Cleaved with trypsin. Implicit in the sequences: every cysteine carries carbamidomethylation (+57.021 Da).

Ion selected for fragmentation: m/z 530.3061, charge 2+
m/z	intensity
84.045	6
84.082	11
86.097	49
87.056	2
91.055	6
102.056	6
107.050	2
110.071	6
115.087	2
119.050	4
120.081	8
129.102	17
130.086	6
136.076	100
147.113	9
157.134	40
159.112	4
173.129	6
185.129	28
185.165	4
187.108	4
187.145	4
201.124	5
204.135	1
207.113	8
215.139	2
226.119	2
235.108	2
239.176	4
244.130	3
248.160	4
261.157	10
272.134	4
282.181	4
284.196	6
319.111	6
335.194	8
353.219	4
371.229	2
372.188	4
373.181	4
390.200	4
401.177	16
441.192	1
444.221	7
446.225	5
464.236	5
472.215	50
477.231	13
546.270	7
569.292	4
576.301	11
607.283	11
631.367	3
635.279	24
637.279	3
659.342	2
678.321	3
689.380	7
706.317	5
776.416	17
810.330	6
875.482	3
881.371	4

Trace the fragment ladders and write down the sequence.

From precursor m/z 530.3061 and charge 2+, the neutral mass comes to 1058.598 Da.

y ladder, starting at 19.018 for water plus a proton, read from the C-terminus:
y1 147.113: +128.095 = K
y2 261.157: +114.044 = N
y3 390.200: +129.043 = E
y4 477.231: +87.031 = S
y5 576.301: +99.070 = V
y6 689.380: +113.079 = L/I
y7 776.416: +87.036 = S
y8 875.482: +99.066 = V
Whole peptide (MH+) minus the last y ion: 184.12 = a mass that would fit A + L/I

b series, N-terminal residue first, counted from a proton (1.007):
b2 185.129: +184.122 = a mass that would fit A + L/I
b3 284.196: +99.067 = V
b4 371.229: +87.033 = S

Reading, N- to C-terminus: <184.122>VSLVSENK (unresolved stretches are given as masses). I and L are not distinguished.

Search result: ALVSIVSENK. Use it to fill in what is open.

- AL: calculated 184.121, observed 184.122
Total: 1058.597 Da calculated, 1058.598 Da from the precursor.

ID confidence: 99%
Fragment ions: {"y1": 147.113, "y2": 261.157, "y3": 390.200, "y4": 477.231, "y5": 576.301, "y6": 689.380, "y7": 776.416, "y8": 875.482, "b2": 185.129, "b3": 284.196, "b4": 371.229, "y1-18": 129.102, "y1-17": 130.086, "y2-17": 244.130, "y3-18": 372.188, "b4-18": 353.219, "a2": 157.134, "E-18 immonium": 84.045, "K-17 immonium": 84.082, "L/I immonium": 86.097, "N immonium": 87.056, "E immonium": 102.056}